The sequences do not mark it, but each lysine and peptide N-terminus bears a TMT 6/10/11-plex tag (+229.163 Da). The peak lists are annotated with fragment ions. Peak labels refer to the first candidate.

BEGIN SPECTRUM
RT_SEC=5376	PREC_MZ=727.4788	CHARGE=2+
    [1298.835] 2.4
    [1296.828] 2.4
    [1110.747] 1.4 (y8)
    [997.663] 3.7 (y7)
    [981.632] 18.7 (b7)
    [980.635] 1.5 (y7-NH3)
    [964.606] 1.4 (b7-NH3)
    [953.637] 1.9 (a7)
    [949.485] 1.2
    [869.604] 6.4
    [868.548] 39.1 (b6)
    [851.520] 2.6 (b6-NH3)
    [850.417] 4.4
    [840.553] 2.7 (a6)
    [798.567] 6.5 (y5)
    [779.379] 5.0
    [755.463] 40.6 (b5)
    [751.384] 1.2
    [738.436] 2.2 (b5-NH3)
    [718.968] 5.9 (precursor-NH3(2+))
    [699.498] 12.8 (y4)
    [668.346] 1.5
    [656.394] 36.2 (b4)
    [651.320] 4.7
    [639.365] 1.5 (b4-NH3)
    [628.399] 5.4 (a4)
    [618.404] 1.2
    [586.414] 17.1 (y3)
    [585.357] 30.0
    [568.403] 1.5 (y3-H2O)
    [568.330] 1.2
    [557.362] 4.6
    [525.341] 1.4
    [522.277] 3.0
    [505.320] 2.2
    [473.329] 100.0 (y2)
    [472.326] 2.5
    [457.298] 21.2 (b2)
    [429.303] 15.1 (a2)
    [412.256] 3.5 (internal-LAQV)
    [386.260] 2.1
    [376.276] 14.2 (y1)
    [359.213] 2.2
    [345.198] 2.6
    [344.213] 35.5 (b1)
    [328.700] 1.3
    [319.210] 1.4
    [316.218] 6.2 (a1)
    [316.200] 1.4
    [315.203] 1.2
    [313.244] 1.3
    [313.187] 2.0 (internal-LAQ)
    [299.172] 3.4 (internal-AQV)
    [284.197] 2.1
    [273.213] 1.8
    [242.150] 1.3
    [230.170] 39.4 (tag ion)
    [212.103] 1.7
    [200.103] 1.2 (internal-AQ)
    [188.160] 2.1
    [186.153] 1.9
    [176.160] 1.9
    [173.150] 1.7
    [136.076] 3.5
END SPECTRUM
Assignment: NLAQVLIPK
Match confidence: moderate, 70%
Close rivals: NALQVLIPK (very low, 5%); something else (very low, 25%)
The order of two neighbouring residues is in doubt.

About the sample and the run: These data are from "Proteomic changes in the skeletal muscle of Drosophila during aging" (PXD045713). The analysed material came from Drosophila melanogaster. Peptides were generated by digestion with trypsin. The instrument in this experiment was Orbitrap Fusion; ions were fragmented by HCD.